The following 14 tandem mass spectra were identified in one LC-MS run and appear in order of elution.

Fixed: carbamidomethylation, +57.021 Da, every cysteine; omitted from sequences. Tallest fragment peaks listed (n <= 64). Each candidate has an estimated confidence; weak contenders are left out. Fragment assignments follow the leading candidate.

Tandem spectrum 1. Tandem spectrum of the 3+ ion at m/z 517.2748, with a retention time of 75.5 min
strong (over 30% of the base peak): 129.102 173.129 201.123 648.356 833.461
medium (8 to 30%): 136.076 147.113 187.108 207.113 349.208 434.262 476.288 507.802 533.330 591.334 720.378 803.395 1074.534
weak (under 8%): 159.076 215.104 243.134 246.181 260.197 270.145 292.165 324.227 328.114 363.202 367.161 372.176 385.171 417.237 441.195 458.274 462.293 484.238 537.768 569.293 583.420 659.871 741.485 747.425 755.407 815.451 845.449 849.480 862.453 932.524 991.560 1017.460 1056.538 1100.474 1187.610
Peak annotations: y1 147.113 | y2 246.181 | y4 434.262 | y5 533.330 | y6 648.356 | y7 747.425 | y8 862.453 | y10 1074.534 | y10++ 537.768 | y11 1187.610 | b3 363.202 | b4 476.288 | b7 803.395 | y1-H2O 129.102 | y4-NH3 417.237 | b4-H2O 458.274 | a2 207.113 | internal PDD 328.114 | immonium Y 136.076
Peptide: AYKLPDDVDVSTVK
Estimated probability: 99%
Chemical formula: C69H112N16O24 | Mass error: -0.6 ppm | Explained intensity: 37% | Neutral mass: 1548.803 Da

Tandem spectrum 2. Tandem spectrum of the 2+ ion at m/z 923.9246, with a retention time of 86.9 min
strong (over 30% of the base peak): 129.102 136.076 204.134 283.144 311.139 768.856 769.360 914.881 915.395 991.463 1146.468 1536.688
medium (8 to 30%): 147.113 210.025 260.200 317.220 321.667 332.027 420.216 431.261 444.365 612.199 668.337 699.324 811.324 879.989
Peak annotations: y1 147.113 | y2 204.134 | y3 317.220 | y4 431.261 | y8 991.463 | y13++ 768.856 | b2 311.139 | y1-H2O 129.102 | a2 283.144 | immonium Y 136.076
Peptide: YFSDNTKWNMENLGK
Estimated probability: 90%
Chemical formula: C82H119N21O26S | Mass error: -0.5 ppm | Explained intensity: 48% | Neutral mass: 1845.835 Da

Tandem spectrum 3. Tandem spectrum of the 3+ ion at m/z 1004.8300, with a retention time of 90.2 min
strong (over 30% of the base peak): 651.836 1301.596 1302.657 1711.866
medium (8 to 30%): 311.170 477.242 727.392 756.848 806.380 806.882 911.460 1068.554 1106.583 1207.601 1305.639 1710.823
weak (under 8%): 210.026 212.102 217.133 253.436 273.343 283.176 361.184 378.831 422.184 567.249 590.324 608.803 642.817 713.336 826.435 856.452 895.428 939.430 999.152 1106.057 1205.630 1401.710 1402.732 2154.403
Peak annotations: y4 477.242 | y5 590.324 | y6 727.392 | y9 1068.554 | y10 1205.630 | y11 1302.657 | y11++ 651.836 | y15++ 856.452 | y19++ 1106.057 | b9 939.430 | b12 1301.596 | b14++ 756.848 | b15++ 806.380 | b16 1710.823 | b7-H2O 713.336 | b17-H2O++ 895.428 | precursor-NH3+++ 999.152 | internal PN 212.102 | internal PNV 311.170 | internal FNV 361.184 | b15++ 13C 806.882
Peptide: SGPFNVEAHYAQPNVVPHNQVHIGSWK
Estimated probability: 90%
Chemical formula: C137H198N40O38 | Mass error: -3.6 ppm | Explained intensity: 73% | Neutral mass: 3011.468 Da

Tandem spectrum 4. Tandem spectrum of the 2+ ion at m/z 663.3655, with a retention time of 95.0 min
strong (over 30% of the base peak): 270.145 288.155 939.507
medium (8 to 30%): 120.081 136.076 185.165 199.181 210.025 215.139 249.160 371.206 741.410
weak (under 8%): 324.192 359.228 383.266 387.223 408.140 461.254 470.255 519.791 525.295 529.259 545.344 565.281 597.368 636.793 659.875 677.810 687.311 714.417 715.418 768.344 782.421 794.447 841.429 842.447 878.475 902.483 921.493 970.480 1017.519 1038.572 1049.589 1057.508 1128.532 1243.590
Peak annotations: y6 741.410 | y6++ 371.206 | y7 842.447 | y8 939.507 | y8++ 470.255 | y9 1038.572 | y9++ 519.791 | b3 288.155 | b4 387.223 | y8-H2O 921.493 | y8-H2O++ 461.254 | b3-H2O 270.145 | a4 359.228
Peptide: SSIVPTPCIVPR
Estimated probability: 90%
Chemical formula: C58H100N16O17S | Mass error: -0.6 ppm | Explained intensity: 60% | Neutral mass: 1324.716 Da

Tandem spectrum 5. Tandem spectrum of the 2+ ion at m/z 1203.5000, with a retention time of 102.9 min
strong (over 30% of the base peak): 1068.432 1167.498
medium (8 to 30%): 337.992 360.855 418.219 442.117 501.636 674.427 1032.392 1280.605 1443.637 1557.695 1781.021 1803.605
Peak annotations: y3 418.219 | y9 1068.432 | y10 1167.498 | y12 1443.637 | y13 1557.695
Peptide: ESASCANENYLVGSSCMQGWR
Estimated probability: 90%
Chemical formula: C97H148N30O36S3 | Mass error: +0.8 ppm | Explained intensity: 66% | Neutral mass: 2404.985 Da

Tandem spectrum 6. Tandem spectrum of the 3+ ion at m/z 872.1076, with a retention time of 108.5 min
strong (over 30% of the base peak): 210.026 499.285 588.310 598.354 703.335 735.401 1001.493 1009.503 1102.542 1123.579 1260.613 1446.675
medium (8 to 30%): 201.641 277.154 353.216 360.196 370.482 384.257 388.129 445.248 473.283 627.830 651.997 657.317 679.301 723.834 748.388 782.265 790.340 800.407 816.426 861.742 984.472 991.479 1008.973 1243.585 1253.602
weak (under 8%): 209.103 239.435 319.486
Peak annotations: y3 360.196 | y4 473.283 | y5 588.310 | y6 703.335 | y7 816.426 | y9 1001.493 | y10 1102.542 | y12 1260.613 | y14 1446.675 | y14++ 723.834 | y20++ 1008.973 | b5 499.285 | b6 598.354 | y9-NH3 984.472 | y12-NH3 1243.585 | internal GVVP 353.216 | internal KGVV 384.257
Peptide: VDKGVVPMAGTIGEGTTQGLDDLNAR
Estimated probability: 90%
Chemical formula: C109H184N32O40S | Mass error: -2.2 ppm | Explained intensity: 60% | Neutral mass: 2613.301 Da

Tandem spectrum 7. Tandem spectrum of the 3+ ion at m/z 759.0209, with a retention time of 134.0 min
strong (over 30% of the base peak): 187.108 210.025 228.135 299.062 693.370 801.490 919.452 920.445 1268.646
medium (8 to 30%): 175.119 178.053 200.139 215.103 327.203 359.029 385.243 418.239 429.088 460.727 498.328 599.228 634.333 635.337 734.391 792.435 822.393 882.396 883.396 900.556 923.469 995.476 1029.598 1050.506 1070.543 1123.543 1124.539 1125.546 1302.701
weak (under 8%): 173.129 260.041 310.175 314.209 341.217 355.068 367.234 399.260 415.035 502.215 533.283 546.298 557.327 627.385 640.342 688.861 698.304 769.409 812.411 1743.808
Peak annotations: y1 175.119 | y4 418.239 | y5 546.298 | y6 693.370 | y7 792.435 | y8 923.469 | y9 1070.543 | y11 1268.646
Peptide: TSSENGVNSMPTFMVFQSGVR
Estimated probability: 90%
Chemical formula: C96H151N27O33S2 | Mass error: -0.0 ppm | Explained intensity: 15% | Neutral mass: 2274.041 Da

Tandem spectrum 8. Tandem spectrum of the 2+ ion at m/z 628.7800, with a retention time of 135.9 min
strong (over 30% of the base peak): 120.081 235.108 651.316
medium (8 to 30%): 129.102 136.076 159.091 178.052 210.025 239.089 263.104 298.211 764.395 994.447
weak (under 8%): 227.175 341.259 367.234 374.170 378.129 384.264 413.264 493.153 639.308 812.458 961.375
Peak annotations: y5 651.316 | y6 764.395 | y8 994.447 | b2 263.104 | b3 378.129 | b4 493.153 | y1-H2O 129.102 | b8-H2O 961.375 | a2 235.108 | internal PEF 374.170 | immonium F 120.081
Peptide: DFDDLPEFMK
Estimated probability: 90%
Chemical formula: C57H81N11O19S | Mass error: +1.9 ppm | Explained intensity: 67% | Neutral mass: 1255.545 Da

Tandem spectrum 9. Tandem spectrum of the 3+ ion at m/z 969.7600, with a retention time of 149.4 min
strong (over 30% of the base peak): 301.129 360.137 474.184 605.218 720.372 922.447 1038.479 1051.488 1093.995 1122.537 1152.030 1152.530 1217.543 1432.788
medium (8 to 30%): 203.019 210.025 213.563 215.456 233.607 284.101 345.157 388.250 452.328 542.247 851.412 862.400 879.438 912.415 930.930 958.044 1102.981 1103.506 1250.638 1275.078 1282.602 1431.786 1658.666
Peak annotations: y4 388.250 | y7 720.372 | y8 851.412 | y9 922.447 | y10 1051.488 | y11 1122.537 | y12 1250.638 | y19++ 1038.479 | y21++ 1152.030 | y22++ 1217.543 | b2 360.137 | b3 474.184 | b4 605.218 | y20-NH3++ 1093.995 | internal WN 301.129 | internal NMV 345.157 | y21++ 13C 1152.530
Peptide: (+42.01)-MWNMVQTDHDDLEKAEAMNSMAGLK
Estimated probability: 90%
Chemical formula: C121H191N33O42S4 | Mass error: -4.3 ppm | Explained intensity: 71% | Neutral mass: 2906.258 Da

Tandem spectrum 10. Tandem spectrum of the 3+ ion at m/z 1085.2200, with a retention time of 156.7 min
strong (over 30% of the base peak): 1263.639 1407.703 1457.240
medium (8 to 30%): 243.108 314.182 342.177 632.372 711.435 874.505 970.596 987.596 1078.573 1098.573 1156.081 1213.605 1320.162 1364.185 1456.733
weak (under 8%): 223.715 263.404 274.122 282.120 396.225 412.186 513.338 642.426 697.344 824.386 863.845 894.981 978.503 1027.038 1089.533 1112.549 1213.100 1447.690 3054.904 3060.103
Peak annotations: y6 642.426 | y10 970.596 | y17++ 894.981 | y23++ 1213.100 | y24++ 1263.639 | y25++ 1320.162 | y28++ 1456.733 | b3 243.108 | b4 342.177 | a4 314.182 | y23++ 13C 1213.605 | y28++ 13C 1457.240
Peptide: AGNVVSSITDDSYGVRYPTADDLSGAAIGLLR
Estimated probability: 90%
Chemical formula: C140H225N39O50 | Mass error: +3.7 ppm | Explained intensity: 41% | Neutral mass: 3252.638 Da

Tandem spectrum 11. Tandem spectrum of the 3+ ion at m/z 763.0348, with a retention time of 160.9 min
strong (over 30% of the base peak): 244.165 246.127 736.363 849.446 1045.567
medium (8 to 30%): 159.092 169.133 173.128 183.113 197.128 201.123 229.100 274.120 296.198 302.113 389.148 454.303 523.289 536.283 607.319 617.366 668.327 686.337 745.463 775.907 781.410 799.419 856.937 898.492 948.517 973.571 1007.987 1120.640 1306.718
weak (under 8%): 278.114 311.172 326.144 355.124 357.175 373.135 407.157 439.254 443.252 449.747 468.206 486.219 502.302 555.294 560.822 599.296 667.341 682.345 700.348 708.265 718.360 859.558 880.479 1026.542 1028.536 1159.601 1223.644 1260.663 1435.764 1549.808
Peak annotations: y2 244.165 | y4 454.303 | y5 617.366 | y6 745.463 | y8 973.571 | y9 1120.640 | y9++ 560.822 | y10 1306.718 | y11 1435.764 | y12 1549.808 | y13++ 856.937 | b2 274.120 | b3 389.148 | a2 246.127 | internal YNE 407.157 | internal IKYP 502.302 | immonium W 159.092
Peptide: CIDWYNEWFDIKYPLPK
Estimated probability: 99%
Chemical formula: C111H151N23O28S | Mass error: +0.3 ppm | Explained intensity: 37% | Neutral mass: 2286.083 Da
Probably mixed in: VTLEDQIVQTNPVLEAFGNAK (3+), giving b2 201.123 | b4 443.252 | y5 536.283 | y6 607.319 | b6 686.337 | y7 736.363 | b7 799.419 | y8 849.446 | b8 898.492 | y9 948.517 | b9 1026.542 | y10 1045.567 | y12 1260.663

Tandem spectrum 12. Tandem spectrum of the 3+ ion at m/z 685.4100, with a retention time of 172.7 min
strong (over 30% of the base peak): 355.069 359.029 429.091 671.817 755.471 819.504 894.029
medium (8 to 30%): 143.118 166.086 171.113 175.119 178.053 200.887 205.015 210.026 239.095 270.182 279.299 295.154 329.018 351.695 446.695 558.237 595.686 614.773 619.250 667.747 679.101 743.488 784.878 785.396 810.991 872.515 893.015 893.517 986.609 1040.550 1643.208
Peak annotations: y1 175.119 | y6 743.488 | y7 872.515 | y13++ 755.471 | y14++ 819.504 | y15++ 893.015 | y15+++ 595.686 | b2 171.113 | b3 270.182 | y14-NH3++ 810.991 | a2 143.118 | y15++ 13C 893.517
Peptide: GLVM(+15.99)QGLLQLLEKEVVLR
Estimated probability: 90%
Chemical formula: C92H164N24O26S | Mass error: +5.5 ppm | Explained intensity: 35% | Neutral mass: 2053.208 Da

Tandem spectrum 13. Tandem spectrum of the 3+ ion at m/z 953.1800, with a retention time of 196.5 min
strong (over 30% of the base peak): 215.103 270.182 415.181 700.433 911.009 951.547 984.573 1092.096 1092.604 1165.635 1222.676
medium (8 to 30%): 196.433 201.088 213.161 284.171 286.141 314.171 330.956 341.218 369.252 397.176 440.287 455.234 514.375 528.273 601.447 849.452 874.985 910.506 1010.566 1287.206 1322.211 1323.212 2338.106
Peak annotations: y2 284.171 | y8 951.547 | y15++ 874.985 | y16++ 910.506 | y18++ 1010.566 | y19++ 1092.096 | y20++ 1165.635 | y23++ 1322.211 | b2 215.103 | b3 286.141 | b4 415.181 | b4-H2O 397.176 | internal AE 201.088 | internal AEL 314.171 | y19++ 13C 1092.604
Peptide: DVAELFYTVALENVDKVPILIACHK
Estimated probability: 90%
Chemical formula: C131H209N31O38S | Mass error: +3.0 ppm | Explained intensity: 58% | Neutral mass: 2856.518 Da

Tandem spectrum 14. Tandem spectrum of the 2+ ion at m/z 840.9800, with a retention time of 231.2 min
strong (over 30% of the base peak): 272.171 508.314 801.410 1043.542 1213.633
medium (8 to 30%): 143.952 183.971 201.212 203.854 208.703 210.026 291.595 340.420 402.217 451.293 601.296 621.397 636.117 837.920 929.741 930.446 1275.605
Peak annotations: y2 272.171 | y5 601.296 | y7 801.410 | y8 930.446 | y9 1043.542 | y11 1213.633 | b4-NH3 451.293 | b5-NH3 508.314 | b6-NH3 621.397
Peptide: QLLLGLLESLEAEPR
Estimated probability: 90%
Chemical formula: C75H129N19O24 | Mass error: -0.2 ppm | Explained intensity: 66% | Neutral mass: 1679.945 Da

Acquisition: The sample was taken from Caenorhabditis elegans. Conditions of this sample: material: whole worms; extract: tryptic digest of worm lysate. Cleaved with trypsin. Mass spectrometer used: Q Exactive.